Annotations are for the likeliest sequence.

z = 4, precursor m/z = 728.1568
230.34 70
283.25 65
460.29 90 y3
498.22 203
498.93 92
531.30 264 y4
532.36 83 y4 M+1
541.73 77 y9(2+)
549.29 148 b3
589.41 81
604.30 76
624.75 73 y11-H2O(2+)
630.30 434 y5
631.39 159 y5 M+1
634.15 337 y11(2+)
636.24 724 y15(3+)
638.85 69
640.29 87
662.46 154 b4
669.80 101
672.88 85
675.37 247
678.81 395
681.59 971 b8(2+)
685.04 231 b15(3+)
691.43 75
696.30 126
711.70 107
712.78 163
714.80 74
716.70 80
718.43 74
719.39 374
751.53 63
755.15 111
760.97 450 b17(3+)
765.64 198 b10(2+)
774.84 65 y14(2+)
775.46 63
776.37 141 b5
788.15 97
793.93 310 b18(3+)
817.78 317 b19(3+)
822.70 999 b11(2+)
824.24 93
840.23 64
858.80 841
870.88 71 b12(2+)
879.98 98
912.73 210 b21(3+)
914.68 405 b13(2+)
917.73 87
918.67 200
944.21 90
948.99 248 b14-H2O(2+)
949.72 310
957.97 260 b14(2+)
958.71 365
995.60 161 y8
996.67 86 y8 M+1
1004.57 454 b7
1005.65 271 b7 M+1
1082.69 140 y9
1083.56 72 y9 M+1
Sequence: (+229.16)-YGVINLDK(+229.16)PANPSSHEVVAWVR (99%)
Theoretical neutral mass: 2908.5965 Da
Mass error: +0.5 ppm
Share of listed intensity explained: 63%
Bond coverage: 15 of 21
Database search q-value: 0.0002
Protein match: Centromere/microtubule-binding protein cbf5 (PAPYR_3224, A0ABQ8UN45)
Protein's organism: Paratrimastix pyriformis
Order not fixed by the main ion series: Y1-V3, L6-D7, P9-A10, E16-V17, W20-V21

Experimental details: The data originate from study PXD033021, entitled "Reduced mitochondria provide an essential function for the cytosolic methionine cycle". The specimen is from Paratrimastix pyriformis. Recorded for this sample: material: cells; tmt channels: differential centrifugation subcellular fractions (LOPIT). Digest: trypsin. Fragmentation: CID; instrument: Orbitrap Fusion. MS2 resolution: low (0.5 m/z tolerance).